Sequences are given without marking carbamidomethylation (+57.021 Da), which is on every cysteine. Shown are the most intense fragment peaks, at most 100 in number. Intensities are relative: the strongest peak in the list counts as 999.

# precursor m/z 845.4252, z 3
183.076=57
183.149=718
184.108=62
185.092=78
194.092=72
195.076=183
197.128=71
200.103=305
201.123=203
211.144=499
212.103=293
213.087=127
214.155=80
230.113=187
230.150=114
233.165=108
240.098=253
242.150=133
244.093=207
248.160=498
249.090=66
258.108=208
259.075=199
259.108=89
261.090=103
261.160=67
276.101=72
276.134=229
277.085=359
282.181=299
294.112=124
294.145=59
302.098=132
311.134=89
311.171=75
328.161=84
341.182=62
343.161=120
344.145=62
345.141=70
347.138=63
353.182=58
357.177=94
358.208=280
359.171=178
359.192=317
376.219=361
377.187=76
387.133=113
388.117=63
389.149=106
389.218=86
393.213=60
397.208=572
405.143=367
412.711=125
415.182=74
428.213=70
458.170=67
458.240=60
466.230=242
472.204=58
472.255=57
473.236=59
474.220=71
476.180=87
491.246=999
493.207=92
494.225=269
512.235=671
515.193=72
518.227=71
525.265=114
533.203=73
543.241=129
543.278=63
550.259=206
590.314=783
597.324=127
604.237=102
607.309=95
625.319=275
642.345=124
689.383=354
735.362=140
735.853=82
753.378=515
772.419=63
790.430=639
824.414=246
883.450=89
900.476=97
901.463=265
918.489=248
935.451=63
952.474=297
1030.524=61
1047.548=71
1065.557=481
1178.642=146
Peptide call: PLADDLQAQM(ox)EQLFQTVVDQTK
How sure: high
Calculated mass: 2533.2370 Da
Bond coverage: 17 of 21
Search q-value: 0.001
Order not shown by the fragments: P1-L2, M10-Q12, T21-K22
Ion assignments:
* 183.149 = a2+
* 200.103 = internal-QA
* 201.123 = internal-TV
* 211.144 = b2+
* 212.103 = internal-QT-H2O
* 214.155 = internal-LQ-CO
* 230.113 = internal-QT
* 230.150 = y2-H2O+
* 233.165 = internal-LF-CO
* 240.098 = internal-EQ-H2O
* 242.150 = internal-LQ
* 244.093 = internal-DQ
* 248.160 = y2+
* 249.090 = internal-M(ox)E-CO
* 258.108 = internal-EQ
* 259.075 = internal-M(ox)E-H2O
* 261.160 = internal-LF
* 276.101 = internal-QM(ox)
* 276.134 = internal-FQ
* 277.085 = internal-M(ox)E
* 282.181 = b3+
* 302.098 = internal-ADD
* 328.161 = internal-QAQ
* 343.161 = internal-VDQ
* 344.145 = internal-DDL
* 345.141 = internal-DQT
* 347.138 = internal-AQM(ox)
* 357.177 = internal-DLQ
* 358.208 = y3-H2O+
* 359.192 = y3-NH3+
* 376.219 = y3+
* 387.133 = internal-QM(ox)E-H2O
* 389.218 = internal-QLF
* 397.208 = b4+
* 405.143 = internal-QM(ox)E
* 415.182 = internal-LADD
* 428.213 = internal-DLQA
* 472.204 = internal-DDLQ
* 473.236 = y4-H2O+
* 474.220 = y4-NH3+
* 476.180 = internal-AQM(ox)E
* 491.246 = y4+
* 494.225 = b5-H2O+
* 512.235 = b5+
* 518.227 = internal-M(ox)EQL
* 533.203 = internal-QM(ox)EQ
* 590.314 = y5+
* 597.324 = a6+
* 607.309 = b6-H2O+
* 625.319 = b6+
* 689.383 = y6+
* 735.362 = b7-H2O+
* 753.378 = b7+
* 772.419 = y7-H2O+
* 790.430 = y7+
* 824.414 = b8+
* 900.476 = y8-H2O+
* 901.463 = y8-NH3+
* 918.489 = y8+
* 935.451 = b9-NH3+
* 952.474 = b9+
* 1047.548 = y9-H2O+
* 1065.557 = y9+
* 1178.642 = y10+

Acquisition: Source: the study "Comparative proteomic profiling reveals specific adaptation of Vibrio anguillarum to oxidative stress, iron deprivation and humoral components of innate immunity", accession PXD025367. Sample details: organism: Vibrio anguillarum. Cleaved with trypsin. Note that the data were acquired on Q Exactive with HCD fragmentation.